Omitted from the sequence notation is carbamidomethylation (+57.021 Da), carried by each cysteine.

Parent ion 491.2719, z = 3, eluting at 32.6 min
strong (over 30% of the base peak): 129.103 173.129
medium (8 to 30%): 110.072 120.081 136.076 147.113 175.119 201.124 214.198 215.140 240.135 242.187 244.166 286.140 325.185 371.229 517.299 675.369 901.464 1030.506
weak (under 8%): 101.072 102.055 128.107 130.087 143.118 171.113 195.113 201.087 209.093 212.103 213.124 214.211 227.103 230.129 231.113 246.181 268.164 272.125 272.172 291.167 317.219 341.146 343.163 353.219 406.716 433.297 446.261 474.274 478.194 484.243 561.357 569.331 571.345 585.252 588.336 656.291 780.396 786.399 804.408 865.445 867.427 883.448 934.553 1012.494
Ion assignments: 173.129 [a2]; 129.103 [y1-H2O]; 901.464 [y9]; 201.124 [b2]; 147.113 [y1]; 371.229 [int. IKE]; 242.187 [int. IK]; 517.299 [y5]; 675.369 [y7]; 1030.506 [y10]; 130.087 [y1-NH3]; 272.125 [int. AAE]; 317.219 [y3]; 143.118 [int. AV-CO]; 246.181 [y2]; 446.261 [y4]; 588.336 [y6]; 102.055 [E immonium]; 227.103 [int. EP]; 571.345 [b5]; 209.093 [int. EP-H2O]; 804.408 [y8]; 883.448 [y9-H2O]; 484.243 [int. KEPE]; 171.113 [int. AV]; 1012.494 [y10-H2O]; 201.087 [int. AE]; 343.163 [int. AAEA]; 585.252 [int. PESAAE]; 353.219 [int. IKE-H2O]; 786.399 [y8-H2O]
Proposed peptides:
1) SIIKEPESAAEAVK (99%)
Monoisotopic mass: 1470.7930 Da; Error: +0.6 ppm; Matched intensity: 64%; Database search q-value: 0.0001; Taxon: Homo sapiens; Measured neutral mass: 1470.794 Da; Order not shown by the fragments: S1-I2, I3-K4

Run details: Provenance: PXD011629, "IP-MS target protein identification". Antibody cross-linked to CNBr-activated Sepharose 4B, pull-down from membrane or nuclear extracts; target band excised from Coomassie-stained SDS-PAGE, in-gel digested; LC-MS/MS on Q Exactive or LTQ Orbitrap Velos. Recorded for this sample: material: SDS-PAGE gel band of immunoprecipitate; treatment: immunoprecipitation with monoclonal antibody; extract: antibody pull-down, in-gel digest. Enzyme: trypsin. Acquired with HCD fragmentation.